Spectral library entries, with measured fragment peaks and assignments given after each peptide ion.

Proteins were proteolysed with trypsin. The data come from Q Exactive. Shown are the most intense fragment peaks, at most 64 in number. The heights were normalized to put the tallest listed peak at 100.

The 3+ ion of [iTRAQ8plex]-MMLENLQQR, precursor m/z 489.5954
101.071=14 = imm Q
102.055=19 = imm E
104.053=69 = imm M
110.071=88
136.075=20
139.086=13
141.093=12
141.102=12
143.101=25
145.099=12
145.109=15
147.108=17
149.116=7
153.108=33
156.077=8
157.097=5
158.091=9 = y1-NH3+
159.091=8
161.110=5
163.111=6
165.117=6
166.102=17
175.119=51 = y1+
201.184=37
205.190=21
213.160=5
215.138=5
217.135=5
219.193=27
221.194=6
223.200=6
286.149=14 = y2-NH3+
303.177=16 = y2+
304.227=6
305.207=33
323.220=17
328.156=7
401.224=5
408.254=20 = a1+
418.294=7
419.249=25
431.235=26 = y3+
436.249=100 = b1+
451.315=36
461.295=5
525.292=5
531.624=6
539.296=14 = a2+
544.320=15 = y4+
550.293=15
552.362=7
567.288=59 = b2+
598.380=8
641.332=6 = y5-NH3+
658.366=40 = y5+
659.361=16
663.375=20
669.319=5
674.398=6
680.369=12 = b3+
770.378=14 = y6-NH3+
787.408=27 = y6+
788.396=11
809.412=5 = b4+
Posterior probability: 0.99

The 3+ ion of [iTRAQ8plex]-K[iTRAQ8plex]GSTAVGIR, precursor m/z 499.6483
101.071=13
101.088=9
110.072=100
112.087=8 = imm R-NH3
136.076=26
139.087=18
141.093=25
141.102=6
143.101=34
143.118=11
145.110=24
147.109=29
149.117=13
153.110=16
157.098=16
158.092=16 = y1-NH3+
159.104=22
161.111=28
165.118=9
166.102=11
175.119=70 = y1+
201.184=79
203.184=54
205.191=40
219.194=45
221.194=25
221.638=22
223.201=18
256.148=9
265.154=10
288.203=19 = y2+
305.208=20
320.177=14
323.221=20
328.200=10 = y3-NH3+
329.184=14
369.257=32 = b1++
397.766=10 = b2++
442.267=12
444.295=9 = y4+
451.315=32
482.803=10 = b4-H2O++
483.543=12
491.807=11 = b4++
505.321=5
513.328=10
515.328=12 = y5+
527.323=17 = b5++
542.991=5
596.363=11 = b7-H2O++
596.869=40 = b7-NH3++
605.366=5 = b7++
605.872=11
616.381=5 = y6+
638.872=14
666.401=13
666.910=15
667.918=18
675.916=12
676.920=16
760.431=47 = y8+
888.529=16
1046.619=10
1192.723=5 = b7-NH3+
Posterior probability: 0.99

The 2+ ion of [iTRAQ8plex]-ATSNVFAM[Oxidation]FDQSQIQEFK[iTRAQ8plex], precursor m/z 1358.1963
101.071=7 = imm Q
103.089=5
139.086=20
141.093=8
143.100=39
145.099=9
145.109=28
147.109=26
149.115=16
159.104=7
201.183=56
203.183=24
205.190=28
219.192=39
221.194=24
223.200=7
258.109=6 = internal QE
305.208=31 = cleaved tag
328.135=8
348.249=8 = a1+
376.245=100 = b1+
451.315=71 = y1+
459.281=12 = b2-H2O+
460.180=8
477.292=28 = b2+
546.308=8 = b3-H2O+
564.327=20 = b3+
598.384=47 = y2+
660.360=8 = b4-H2O+
678.367=87 = b4+
679.359=29
727.422=27 = y3+
749.440=33 = a5+
750.431=7
777.432=83 = b5+
838.454=9 = y4-NH3+
855.476=29 = y4+
896.494=10
924.506=57 = b6+
995.544=38 = b7+
1078.572=11 = b8-CH4SO+
1183.638=10 = y7+
1311.694=8 = y8+
1312.720=8
1326.697=37
1874.928=9
Posterior probability: 0.99

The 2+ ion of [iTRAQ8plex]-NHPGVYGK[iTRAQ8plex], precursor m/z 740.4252
110.072=13 = imm H
139.087=15
141.093=7
141.102=6
143.101=23
145.100=8
145.109=13
147.109=15
149.116=14
155.082=13 = internal PG
161.111=6
201.182=43
203.184=17
205.190=28
219.193=25
221.194=8
223.200=12
226.155=3
235.119=8 = internal HP
254.149=4 = internal PGV
305.211=13 = cleaved tag
310.132=3
322.234=6
338.128=3
355.696=4 = b4++
362.231=4
391.260=7 = a1+
418.248=4
419.251=100 = b1+
451.314=10 = y1+
453.212=4
508.336=21 = y2+
512.325=6
528.315=62 = a2+
539.284=7 = b2-NH3+
556.310=78 = b2+
620.336=10
629.302=3
671.397=20 = y3+
702.342=3
706.356=8
710.380=7 = b4+
731.917=12 = prec-NH3++
770.459=3 = y4+
781.452=7 = a5+
809.452=11 = b5+
827.491=14 = y5+
828.481=3
924.540=85 = y6+
972.510=9 = b6+
1047.541=3
1061.591=8 = y7+
1157.617=3
1158.609=9
1175.644=48
1177.624=3
1261.660=8
1313.708=3
1315.704=3
1317.733=4
1319.723=3
1331.713=3
1337.744=3
1339.766=3
Posterior probability: 0.99